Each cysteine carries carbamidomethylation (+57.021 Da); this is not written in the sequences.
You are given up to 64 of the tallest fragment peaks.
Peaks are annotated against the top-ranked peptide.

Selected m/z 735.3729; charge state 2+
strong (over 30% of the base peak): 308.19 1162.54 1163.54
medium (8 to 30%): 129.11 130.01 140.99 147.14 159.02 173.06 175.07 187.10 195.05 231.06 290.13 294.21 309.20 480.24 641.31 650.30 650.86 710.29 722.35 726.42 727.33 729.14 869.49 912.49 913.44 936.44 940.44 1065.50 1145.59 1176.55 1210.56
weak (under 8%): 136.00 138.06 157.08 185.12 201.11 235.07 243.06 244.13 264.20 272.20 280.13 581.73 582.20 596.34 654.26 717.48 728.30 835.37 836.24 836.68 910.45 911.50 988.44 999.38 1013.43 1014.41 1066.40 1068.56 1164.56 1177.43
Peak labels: none made
Best hit: unassigned

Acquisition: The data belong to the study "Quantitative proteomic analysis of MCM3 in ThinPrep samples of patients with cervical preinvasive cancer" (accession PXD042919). This one is from Homo sapiens. Peptides were produced with trypsin as the protease. Expect fragment mass errors of up to 0.5 m/z.